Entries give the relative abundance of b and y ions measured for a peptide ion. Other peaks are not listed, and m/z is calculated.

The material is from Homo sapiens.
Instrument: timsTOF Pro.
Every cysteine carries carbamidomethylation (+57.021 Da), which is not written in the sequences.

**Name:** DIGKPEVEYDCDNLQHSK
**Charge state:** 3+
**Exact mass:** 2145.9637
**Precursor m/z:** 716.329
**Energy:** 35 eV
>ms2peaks
229.118|0.554 b2+
234.145|0.848 y2+
363.698|0.652 y6++
371.204|1.000 y3+
414.235|0.435 b4+
434.724|0.826 b8++
499.262|0.533 y4+
501.227|0.630 y8++
511.287|0.120 b5+
558.741|0.609 y9++
573.769|0.522 b10++
612.346|0.663 y5+
640.272|0.337 y10++
640.330|0.457 b6+
653.785|0.728 b11++
704.794|0.620 y11++
726.389|0.957 y6+
739.398|0.609 b7+
754.328|0.109 y12++
768.320|0.478 b13++
841.416|0.141 y7+
867.375|0.989 y14++
868.441|0.870 b8+
957.420|0.478 b16++
959.934|0.870 y16++
1001.447|0.152 y8+
1031.504|0.391 b9+
1116.474|0.272 y9+
1146.531|0.467 b10+
1279.537|0.576 y10+
END

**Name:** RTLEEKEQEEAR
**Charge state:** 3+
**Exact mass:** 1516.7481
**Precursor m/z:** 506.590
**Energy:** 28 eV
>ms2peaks
246.156|0.394 y2+
371.240|0.477 b3+
375.199|0.220 y3+
443.735|0.295 b7++
445.222|0.485 y7++
500.283|0.303 b4+
504.241|1.000 y4+
507.764|0.477 b8++
629.325|0.985 b5+
630.807|0.606 y10++
632.300|0.833 y5+
681.331|0.386 y11++
757.420|0.197 b6+
761.342|0.742 y6+
886.463|0.432 b7+
889.437|0.174 y7+
1018.480|0.386 y8+
END

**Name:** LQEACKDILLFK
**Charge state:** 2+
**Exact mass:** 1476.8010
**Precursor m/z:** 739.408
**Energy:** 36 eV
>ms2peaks
242.150|0.842 b2+
294.181|1.000 y2+
371.193|0.901 b3+
407.265|0.951 y3+
442.230|0.624 b4+
520.349|0.574 y4+
602.260|0.238 b5+
633.433|0.238 y5+
730.355|0.208 b6+
748.460|0.673 y6+
845.382|0.297 b7+
876.555|0.574 y7+
958.466|0.139 b8+
1036.586|0.337 y8+
1071.550|0.436 b9+
1107.623|0.376 y9+
1184.634|0.238 b10+
1236.666|0.703 y10+
1331.703|0.218 b11+
END